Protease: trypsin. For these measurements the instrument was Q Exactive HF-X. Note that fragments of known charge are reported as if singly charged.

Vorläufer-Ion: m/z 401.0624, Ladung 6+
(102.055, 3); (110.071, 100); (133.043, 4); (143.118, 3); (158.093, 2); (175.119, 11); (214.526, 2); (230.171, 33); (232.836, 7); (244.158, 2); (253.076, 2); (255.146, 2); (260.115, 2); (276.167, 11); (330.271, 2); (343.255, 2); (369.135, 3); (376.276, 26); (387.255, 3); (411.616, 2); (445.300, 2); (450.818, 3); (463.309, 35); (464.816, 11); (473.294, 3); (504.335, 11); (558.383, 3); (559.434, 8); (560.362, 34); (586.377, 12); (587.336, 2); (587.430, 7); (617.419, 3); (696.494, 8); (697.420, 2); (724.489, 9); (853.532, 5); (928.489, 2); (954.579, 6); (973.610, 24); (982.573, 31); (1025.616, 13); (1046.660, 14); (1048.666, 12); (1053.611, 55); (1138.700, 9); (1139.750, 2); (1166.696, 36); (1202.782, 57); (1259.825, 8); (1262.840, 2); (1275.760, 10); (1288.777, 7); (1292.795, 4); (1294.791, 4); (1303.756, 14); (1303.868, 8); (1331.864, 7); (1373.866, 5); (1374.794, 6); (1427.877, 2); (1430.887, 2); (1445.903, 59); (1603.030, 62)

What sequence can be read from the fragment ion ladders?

For the precursor at m/z 401.0624 in charge state 6+, the neutral mass is 2400.331 Da.

y fragments, read from the C-terminus, starting with one water and one proton (19.018):
y1 376.276: +357.258 = K(+229.16)
y2 463.309: +87.033 = S
y3 560.362: +97.053 = P
y4 697.420: +137.058 = H
y6 928.489: +231.069 = tentatively A + C(+57.02), order unknown
Last y ion to whole peptide (MH+): 1472.85 = an open gap

From the N-terminus, the b series, with one proton (1.007) as its origin:
b1 587.430: +586.423 = K(+229.16) with the terminal +229.16
b2 724.489: +137.059 = H
b3 853.532: +129.043 = E
b4 982.573: +129.041 = E
b5 1053.611: +71.038 = A
b6 1166.696: +113.085 = L/I
b7 1303.756: +137.060 = H
b8 1374.794: +71.038 = A

The complement of y 928.489 lies 99.06 from b 1374.794: V

The steps fix (+229.16)-K(+229.16)HEEALHAV[231.069 Da]HPSK(+229.16), where a mass stands for residues that they leave open. Each L may be isoleucine.

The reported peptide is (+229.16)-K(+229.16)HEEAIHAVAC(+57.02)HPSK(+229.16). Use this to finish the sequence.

AC(+57.02) weighs 231.068, for the gap of 231.069.
The whole peptide comes to 2400.330 Da, against 2400.331 measured.

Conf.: 0.99
Fragment matches:
  102.055 imm E
  110.071 imm H
  133.043 imm C(cam)
  230.171 intact tag
  369.135 internal AC(+57.02)H
  376.276 y1
  445.300 y2-H2O
  463.309 y2
  559.434 a1
  560.362 y3
  587.430 b1
  696.494 a2
  697.420 y4
  724.489 b2
  853.532 b3
  928.489 y6
  954.579 a4
  982.573 b4
  1025.616 a5
  1053.611 b5
  1138.700 a6
  1166.696 b6
  1275.760 a7
  1303.756 b7
  1374.794 b8